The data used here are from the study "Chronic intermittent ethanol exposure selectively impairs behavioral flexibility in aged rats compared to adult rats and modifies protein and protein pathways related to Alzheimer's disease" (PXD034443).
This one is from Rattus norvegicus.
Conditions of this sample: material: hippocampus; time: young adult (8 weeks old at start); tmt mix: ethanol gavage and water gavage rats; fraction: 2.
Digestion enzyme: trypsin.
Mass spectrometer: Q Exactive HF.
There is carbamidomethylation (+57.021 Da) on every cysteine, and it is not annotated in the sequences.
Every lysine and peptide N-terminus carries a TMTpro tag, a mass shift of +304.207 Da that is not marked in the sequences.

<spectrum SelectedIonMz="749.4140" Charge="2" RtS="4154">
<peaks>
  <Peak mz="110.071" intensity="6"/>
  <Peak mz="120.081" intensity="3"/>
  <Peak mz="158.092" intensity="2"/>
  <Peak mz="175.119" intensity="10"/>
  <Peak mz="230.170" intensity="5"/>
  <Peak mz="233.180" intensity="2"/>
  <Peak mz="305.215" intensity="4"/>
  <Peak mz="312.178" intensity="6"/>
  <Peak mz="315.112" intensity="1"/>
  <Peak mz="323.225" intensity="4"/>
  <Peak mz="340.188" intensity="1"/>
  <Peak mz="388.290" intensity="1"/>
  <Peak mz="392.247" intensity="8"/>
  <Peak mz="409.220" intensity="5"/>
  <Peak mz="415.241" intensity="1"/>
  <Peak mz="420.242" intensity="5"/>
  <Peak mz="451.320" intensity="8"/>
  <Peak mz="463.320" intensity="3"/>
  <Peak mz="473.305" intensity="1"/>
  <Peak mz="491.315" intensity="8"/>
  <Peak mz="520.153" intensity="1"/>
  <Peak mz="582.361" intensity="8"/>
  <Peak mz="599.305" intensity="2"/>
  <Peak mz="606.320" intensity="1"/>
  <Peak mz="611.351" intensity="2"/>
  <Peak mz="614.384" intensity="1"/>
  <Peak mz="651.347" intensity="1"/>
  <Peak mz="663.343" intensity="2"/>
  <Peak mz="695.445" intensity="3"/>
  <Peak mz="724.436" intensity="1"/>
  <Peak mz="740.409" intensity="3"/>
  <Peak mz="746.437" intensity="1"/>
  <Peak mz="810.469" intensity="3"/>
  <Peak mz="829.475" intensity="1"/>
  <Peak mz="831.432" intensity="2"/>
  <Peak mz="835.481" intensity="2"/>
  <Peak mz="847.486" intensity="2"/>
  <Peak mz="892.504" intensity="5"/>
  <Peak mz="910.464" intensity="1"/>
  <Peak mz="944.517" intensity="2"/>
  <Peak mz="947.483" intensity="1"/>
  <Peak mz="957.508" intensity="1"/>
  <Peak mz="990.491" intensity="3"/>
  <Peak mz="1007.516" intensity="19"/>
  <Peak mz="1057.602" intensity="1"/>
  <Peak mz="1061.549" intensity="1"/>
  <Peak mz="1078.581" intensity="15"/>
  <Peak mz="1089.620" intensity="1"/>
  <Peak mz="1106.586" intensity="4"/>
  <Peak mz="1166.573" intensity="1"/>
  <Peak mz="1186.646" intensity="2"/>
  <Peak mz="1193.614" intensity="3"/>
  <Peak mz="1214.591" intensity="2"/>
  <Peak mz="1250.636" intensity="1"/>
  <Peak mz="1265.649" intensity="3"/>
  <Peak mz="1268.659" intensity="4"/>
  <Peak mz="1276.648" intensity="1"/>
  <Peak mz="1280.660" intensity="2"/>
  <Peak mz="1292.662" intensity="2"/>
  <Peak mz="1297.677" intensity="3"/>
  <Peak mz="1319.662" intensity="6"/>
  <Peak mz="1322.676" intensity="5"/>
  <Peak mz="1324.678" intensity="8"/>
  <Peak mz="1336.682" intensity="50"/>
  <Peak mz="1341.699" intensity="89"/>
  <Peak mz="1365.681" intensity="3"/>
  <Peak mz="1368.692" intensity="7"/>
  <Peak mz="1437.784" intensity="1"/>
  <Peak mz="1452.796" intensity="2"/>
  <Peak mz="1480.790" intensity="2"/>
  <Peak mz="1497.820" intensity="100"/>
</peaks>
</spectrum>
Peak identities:
y1	175.119
y3	409.220
y5	651.347
y8	910.464
y9	1007.516
y10	1106.586
b1	392.247
b2	491.315
b5	746.437
b6	847.486
b8	1089.620
y1-NH3	158.092
y9-NH3	990.491
b2-H2O	473.305
b6-H2O	829.475
a2	463.320
precursor-H2O++	740.409
precursor	1497.820
immonium F	120.081
intact tag	305.215
Assignment: SVPGTTLESFR
Confidence: 0.99
Formula: C60[13C]7H109N15[15N]2O21; Monoisotopic mass: 1496.8159 Da; Precursor error: -1.7 ppm; Bonds covered: 7 of 10; Protein's organism: Rattus norvegicus; Order not fixed by the main ion series: G4-T5, L7-E8, S9-F10